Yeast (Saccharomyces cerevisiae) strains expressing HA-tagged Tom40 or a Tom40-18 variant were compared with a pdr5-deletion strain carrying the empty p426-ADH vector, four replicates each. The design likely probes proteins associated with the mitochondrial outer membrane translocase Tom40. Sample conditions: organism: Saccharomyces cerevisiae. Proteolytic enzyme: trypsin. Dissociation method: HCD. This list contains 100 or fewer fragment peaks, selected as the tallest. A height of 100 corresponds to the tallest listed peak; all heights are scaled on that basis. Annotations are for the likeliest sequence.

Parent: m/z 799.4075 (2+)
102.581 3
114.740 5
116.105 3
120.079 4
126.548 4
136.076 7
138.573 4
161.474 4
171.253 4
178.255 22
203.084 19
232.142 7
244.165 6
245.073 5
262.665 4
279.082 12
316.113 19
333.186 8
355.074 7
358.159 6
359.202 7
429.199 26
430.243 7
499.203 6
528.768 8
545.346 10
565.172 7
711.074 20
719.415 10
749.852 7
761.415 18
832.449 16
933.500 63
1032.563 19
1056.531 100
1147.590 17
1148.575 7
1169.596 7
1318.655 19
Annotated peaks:
1056.531 → y10
429.199 → b4
1318.655 → b13-H2O
316.113 → int DEA
528.768 → y10²⁺
430.243 → y4
359.202 → y3
358.159 → b3
Best hit: IDEALPAESELAPSR (confidence 0.90)
Elemental formula: C68H112N18O26
Calculated mass: 1596.7995 Da
Precursor error: +0.6 ppm
Share of listed intensity explained: 36%
Bond coverage: 5 of 14
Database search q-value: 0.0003
Precursor neutral mass: 1596.800 Da
Residues whose order the peaks leave open: I1-E3, P6-L11, P13-R15